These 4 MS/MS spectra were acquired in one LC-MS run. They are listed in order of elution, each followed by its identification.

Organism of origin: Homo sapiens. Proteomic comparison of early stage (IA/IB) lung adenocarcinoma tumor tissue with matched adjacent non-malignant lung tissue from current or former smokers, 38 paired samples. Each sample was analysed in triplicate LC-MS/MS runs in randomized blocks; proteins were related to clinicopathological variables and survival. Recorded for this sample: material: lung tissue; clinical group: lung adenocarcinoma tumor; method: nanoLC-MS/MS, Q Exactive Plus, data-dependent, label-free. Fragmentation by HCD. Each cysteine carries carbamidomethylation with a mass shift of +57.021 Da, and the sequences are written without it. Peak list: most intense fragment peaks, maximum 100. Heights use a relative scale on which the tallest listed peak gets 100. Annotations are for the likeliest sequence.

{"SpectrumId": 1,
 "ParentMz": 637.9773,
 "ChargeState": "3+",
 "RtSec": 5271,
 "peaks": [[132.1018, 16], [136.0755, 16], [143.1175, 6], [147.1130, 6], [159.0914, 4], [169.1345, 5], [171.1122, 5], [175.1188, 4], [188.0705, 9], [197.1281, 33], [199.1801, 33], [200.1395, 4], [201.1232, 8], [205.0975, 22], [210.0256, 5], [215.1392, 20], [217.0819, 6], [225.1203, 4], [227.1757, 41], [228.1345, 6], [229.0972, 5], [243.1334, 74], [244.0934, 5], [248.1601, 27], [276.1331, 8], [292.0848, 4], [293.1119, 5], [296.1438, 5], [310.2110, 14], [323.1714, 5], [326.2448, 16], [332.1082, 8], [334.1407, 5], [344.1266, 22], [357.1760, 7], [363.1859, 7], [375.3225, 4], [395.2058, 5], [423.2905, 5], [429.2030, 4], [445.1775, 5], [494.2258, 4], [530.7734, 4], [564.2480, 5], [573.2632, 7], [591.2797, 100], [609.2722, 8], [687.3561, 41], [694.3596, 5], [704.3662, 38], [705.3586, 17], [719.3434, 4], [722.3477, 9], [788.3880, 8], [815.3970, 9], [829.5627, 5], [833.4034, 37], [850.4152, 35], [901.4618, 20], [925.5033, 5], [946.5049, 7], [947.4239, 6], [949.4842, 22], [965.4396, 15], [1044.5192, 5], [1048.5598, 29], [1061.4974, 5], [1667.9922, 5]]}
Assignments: 591.2797 [y5+], 704.3662 [y6+], 833.4034 [y7+], 248.1601 [y2+], 344.1266 [internal PMD], 205.0975 [b2+], 965.4396 [b9+], 722.3477 [b7+], 815.3970 [y7-H2O+], 276.1331 [b3+], 609.2722 [b6+], 357.1760 [internal IEN], 946.5049 [y8+], 573.2632 [y5-H2O+], 363.1859 [y3+], 147.1130 [y1+], 947.4239 [b9-H2O+], 694.3596 [a7+], 1061.4974 [b10-NH3+], 445.1775 [internal PMDT], 296.1438 [y5++], 334.1407 [internal FGE], 494.2258 [y4+], 530.7734 [y9++]
Candidate: FGAFGEIENIELPMDTK at M+1
Match confidence: 90%
Modifications: none
Matched intensity: 39%
Bond coverage: 13 of 16

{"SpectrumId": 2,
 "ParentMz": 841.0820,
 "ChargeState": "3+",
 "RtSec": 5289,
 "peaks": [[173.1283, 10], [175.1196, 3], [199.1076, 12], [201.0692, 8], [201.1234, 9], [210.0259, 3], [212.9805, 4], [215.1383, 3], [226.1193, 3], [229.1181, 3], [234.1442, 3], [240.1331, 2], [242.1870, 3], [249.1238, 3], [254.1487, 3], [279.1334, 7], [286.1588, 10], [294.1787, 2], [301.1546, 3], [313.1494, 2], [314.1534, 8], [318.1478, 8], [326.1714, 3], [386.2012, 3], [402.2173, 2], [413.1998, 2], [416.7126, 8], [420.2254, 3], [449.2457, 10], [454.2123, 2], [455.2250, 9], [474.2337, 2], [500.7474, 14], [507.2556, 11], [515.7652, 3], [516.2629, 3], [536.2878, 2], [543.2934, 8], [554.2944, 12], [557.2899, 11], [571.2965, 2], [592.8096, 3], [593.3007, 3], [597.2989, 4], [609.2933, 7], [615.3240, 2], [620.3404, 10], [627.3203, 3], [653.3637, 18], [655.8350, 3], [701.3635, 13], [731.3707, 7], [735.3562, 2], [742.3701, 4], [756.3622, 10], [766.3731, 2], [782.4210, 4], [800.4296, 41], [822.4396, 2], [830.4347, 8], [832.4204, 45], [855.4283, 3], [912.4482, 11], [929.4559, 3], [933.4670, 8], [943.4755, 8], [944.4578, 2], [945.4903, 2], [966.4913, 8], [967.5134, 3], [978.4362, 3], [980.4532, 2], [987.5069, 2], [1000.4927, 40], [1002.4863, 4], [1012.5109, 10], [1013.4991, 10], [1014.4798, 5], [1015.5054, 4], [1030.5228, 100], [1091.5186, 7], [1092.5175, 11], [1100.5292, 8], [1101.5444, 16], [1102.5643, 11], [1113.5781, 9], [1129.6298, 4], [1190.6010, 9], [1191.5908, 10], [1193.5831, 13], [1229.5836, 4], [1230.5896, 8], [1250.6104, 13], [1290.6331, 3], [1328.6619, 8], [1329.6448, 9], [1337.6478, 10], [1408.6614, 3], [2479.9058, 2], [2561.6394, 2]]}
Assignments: 1030.5228 [y9+], 832.4204 [y7+], 1250.6104 [y11+], 1193.5831 [y10+], 507.2556 [y4+], 1013.4991 [y9-NH3+], 1191.5908 [y23++], 1337.6478 [y12+], 1012.5109 [y9-H2O+], 620.3404 [y5+], 933.4670 [y8+], 416.7126 [y7++], 318.1478 [internal GYP], 597.2989 [y10++], 420.2254 [y3+], 516.2629 [y9++ 13C], 326.1714 [internal PDI], 515.7652 [y9++], 234.1442 [y2+], 1408.6614 [y13+], 240.1331 [a3+], 402.2173 [y3-H2O+], 735.3562 [y6+], 474.2337 [internal ISWS], 413.1998 [internal PDIS]
Candidate: [+42.0106]-PAGSAAVFPCIASGYPTPDISWSK
Match confidence: 90%
Modifications: acetylation on the N-terminus
Matched intensity: 36%
Bond coverage: 13 of 23

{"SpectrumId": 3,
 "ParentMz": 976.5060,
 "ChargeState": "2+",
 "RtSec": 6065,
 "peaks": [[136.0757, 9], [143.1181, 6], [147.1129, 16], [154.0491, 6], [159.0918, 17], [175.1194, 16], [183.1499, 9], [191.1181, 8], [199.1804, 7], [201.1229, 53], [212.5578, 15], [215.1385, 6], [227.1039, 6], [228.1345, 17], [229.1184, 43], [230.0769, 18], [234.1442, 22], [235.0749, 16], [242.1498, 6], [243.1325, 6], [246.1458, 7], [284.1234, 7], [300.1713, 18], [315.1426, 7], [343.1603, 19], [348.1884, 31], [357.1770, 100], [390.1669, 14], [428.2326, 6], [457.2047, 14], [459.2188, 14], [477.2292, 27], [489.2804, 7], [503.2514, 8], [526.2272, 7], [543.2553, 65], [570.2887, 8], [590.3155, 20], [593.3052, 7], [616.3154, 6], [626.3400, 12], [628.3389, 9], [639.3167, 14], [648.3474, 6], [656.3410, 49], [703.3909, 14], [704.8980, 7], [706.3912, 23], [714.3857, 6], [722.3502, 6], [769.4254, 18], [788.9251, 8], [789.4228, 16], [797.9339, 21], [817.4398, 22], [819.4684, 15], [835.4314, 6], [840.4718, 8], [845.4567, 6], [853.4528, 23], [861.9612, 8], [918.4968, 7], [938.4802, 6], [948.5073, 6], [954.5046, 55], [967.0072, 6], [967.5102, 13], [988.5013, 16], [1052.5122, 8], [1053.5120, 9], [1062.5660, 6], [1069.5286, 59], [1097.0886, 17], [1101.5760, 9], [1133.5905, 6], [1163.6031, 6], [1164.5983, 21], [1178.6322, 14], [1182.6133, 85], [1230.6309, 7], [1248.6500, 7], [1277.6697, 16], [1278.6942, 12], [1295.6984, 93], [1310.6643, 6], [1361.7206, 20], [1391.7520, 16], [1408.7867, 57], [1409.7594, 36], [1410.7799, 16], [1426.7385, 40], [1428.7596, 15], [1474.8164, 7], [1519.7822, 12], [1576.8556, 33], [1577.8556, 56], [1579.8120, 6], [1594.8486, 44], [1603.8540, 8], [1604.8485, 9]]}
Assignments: 357.1770 [b3+], 1295.6984 [y11+], 1182.6133 [y10+], 543.2553 [b4+], 1069.5286 [y9+], 1408.7867 [y12+], 1577.8556 [y13-NH3+], 954.5046 [y8+], 201.1229 [a2+], 656.3410 [b5+], 1594.8486 [y13+], 229.1184 [b2+], 1576.8556 [y13-H2O+], 348.1884 [y3+], 477.2292 [y4+], 853.4528 [y14-NH3++], 817.4398 [y7+], 234.1442 [y2+], 797.9339 [y13++], 1164.5983 [y10-H2O+], 590.3155 [y5+], 1361.7206 [b11+], 769.4254 [b6+], 300.1713 [internal WL], 159.0918 [immonium W], 228.1345 [internal NL], 789.4228 [y13-NH3++], 1277.6697 [y11-H2O+], 1391.7520 [y12-NH3+], 147.1129 [y1+], 639.3167 [b5-NH3+], 703.3909 [y6+], 459.2188 [y4-H2O+], 967.5102 [precursor-NH3++], 1604.8485 [b13+ 13C], 1053.5120 [y9-NH3+ 13C], 861.9612 [y14++], 788.9251 [y13-H2O++], 1603.8540 [b13+], 1052.5122 [y9-NH3+], 704.8980 [y12++], 1230.6309 [b10-H2O+], 918.4968 [y15++], 1474.8164 [b12+], 1248.6500 [b10+], 526.2272 [b4-NH3+], 967.0072 [precursor-H2O++], 215.1385 [internal LE-CO], 648.3474 [y11++], 243.1325 [internal LE], 428.2326 [internal LQW], 242.1498 [internal LQ], 616.3154 [b10-NH3++]
Candidate: DLQWLILDHNLLENSK at M+1
Match confidence: 90%
Modifications: none
Matched intensity: 71%
Bond coverage: 15 of 15

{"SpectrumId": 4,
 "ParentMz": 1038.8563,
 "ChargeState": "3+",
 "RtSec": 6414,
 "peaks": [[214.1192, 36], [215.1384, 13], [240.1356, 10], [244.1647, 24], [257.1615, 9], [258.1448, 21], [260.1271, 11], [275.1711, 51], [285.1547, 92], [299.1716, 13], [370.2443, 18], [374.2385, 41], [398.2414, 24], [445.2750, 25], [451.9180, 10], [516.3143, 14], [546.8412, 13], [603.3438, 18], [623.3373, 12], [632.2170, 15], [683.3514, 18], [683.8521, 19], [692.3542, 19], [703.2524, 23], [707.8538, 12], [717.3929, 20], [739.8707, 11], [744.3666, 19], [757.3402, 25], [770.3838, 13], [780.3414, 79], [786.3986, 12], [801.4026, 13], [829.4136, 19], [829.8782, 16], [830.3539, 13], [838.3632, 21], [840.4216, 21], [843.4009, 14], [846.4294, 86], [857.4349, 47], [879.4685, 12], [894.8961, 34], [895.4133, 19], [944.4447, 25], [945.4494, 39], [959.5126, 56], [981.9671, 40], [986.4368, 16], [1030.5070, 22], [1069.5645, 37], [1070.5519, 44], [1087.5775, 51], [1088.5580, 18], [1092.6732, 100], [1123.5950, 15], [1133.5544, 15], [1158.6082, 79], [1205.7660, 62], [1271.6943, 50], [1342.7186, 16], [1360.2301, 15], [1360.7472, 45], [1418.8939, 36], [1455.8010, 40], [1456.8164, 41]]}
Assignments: 285.1547 [b3+], 846.4294 [y8+], 1158.6082 [y11+], 959.5126 [y9+], 1087.5775 [y10+], 275.1711 [y2+], 1271.6943 [y12+], 857.4349 [b9+], 1070.5519 [y10-NH3+], 374.2385 [y3+], 1456.8164 [y14+ 13C], 1455.8010 [y14+], 1069.5645 [y10-H2O+], 214.1192 [b2+], 445.2750 [y4+], 398.2414 [b4+], 703.2524 [internal PCMENA], 258.1448 [y2-NH3+], 717.3929 [y7+], 829.4136 [y8-NH3+], 370.2443 [a4+], 603.3438 [y6+], 1342.7186 [y13+], 632.2170 [internal PCMEN], 516.3143 [y5+], 299.1716 [internal NAI], 257.1615 [a3+]
Candidate: VNAISSGDLPCMENAVLALAQIENSAAVQK at M+1
Match confidence: 90%
Modifications: only the fixed ones
Matched intensity: 52%
Bond coverage: 17 of 29